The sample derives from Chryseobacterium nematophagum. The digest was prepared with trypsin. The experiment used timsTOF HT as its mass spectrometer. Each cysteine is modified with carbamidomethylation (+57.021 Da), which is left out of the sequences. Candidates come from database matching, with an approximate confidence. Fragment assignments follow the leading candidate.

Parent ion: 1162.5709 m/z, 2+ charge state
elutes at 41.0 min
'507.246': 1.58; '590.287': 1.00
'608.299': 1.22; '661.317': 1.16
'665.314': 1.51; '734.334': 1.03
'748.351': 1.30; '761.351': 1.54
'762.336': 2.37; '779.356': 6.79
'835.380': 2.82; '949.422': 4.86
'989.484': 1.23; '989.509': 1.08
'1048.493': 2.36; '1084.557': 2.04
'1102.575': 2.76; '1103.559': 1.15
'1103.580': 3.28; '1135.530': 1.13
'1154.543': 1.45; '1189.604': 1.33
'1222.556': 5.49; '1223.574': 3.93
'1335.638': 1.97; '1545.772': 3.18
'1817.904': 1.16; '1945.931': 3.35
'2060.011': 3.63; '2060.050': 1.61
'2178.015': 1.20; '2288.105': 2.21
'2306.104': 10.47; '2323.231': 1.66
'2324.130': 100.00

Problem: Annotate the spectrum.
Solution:
- b4, 507.246
- b5-H2O, 590.287
- b5, 608.299
- y6, 661.317
- b6, 665.314
- y7, 748.351
- b7-H2O, 761.351
- b7-NH3, 762.336
- b7, 779.356
- y8, 835.380
- y9, 949.422
- b9, 989.484
- y10, 1048.493
- b10-H2O, 1084.557
- b10, 1102.575
- b10+i, 1103.580
- y11, 1135.530
- b11, 1189.604
- y12, 1222.556
- y13, 1335.638
- y15, 1545.772
- y18, 1817.904
- y20, 2060.011
- b21, 2178.015
- prec, 2324.130

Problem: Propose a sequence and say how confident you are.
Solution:
#1 TYIETGNPLISSVNSSDADNVK (firm)

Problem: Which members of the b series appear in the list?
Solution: b4, b5, b6, b7, b9, b10, b11 and b21.

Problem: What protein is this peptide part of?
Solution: Uncharacterized protein (D1632_13200, A0A3M7L9A7), residues 144 to 165.

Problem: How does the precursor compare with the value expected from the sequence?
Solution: Expected m/z 1162.5663; deviation +4.0 ppm.